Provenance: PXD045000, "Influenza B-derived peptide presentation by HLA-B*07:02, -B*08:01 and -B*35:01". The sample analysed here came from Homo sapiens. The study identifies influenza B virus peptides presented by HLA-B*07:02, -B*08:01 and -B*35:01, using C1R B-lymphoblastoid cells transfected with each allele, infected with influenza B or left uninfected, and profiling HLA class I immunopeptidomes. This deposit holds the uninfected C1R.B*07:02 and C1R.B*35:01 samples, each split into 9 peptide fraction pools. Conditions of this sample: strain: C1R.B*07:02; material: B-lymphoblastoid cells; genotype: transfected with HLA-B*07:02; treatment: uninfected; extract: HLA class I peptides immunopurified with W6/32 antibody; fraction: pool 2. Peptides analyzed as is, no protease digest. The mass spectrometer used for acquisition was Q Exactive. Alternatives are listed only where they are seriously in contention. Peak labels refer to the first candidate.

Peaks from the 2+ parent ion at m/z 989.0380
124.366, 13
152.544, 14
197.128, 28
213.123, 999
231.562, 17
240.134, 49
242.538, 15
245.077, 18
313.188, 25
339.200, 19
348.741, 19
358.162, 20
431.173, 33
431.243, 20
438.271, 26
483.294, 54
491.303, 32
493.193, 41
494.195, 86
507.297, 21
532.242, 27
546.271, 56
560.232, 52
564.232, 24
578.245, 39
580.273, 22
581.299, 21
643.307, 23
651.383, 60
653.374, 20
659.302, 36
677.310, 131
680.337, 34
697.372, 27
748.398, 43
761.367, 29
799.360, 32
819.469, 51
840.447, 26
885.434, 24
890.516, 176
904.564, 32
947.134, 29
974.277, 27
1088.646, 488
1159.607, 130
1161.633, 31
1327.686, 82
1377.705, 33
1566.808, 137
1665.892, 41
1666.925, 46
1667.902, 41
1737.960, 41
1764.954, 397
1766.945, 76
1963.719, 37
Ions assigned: y2 +PP (213.123), b4 (431.173), b5 +F (578.245), b6 +V (677.310), b11 (1159.607), b13 +PA (1327.686), b15^2+ +PA (748.398), b16 +A (1566.808), b17 +V (1665.892), b18 +V (1764.954), b5-H2O (560.232), b6-H2O (659.302), VP internal (197.128), APA internal (240.134), PSK internal (313.188), VAPA internal (339.200), PAAVV internal (438.271), PSKVA internal (483.294)
Putative IDs:
- DIDSFVPSKVAPAPAAVVPP, 90%
Modified residues: none
Theoretical neutral mass: 1976.0619 Da
Explained intensity: 56%
Bonds covered: 9 of 19
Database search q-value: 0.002
Protein: Dihydrolipoyllysine-residue acetyltransferase component of pyruvate dehydrogenase complex, mitochondrial (DLAT, P10515)
Protein positions: 388-407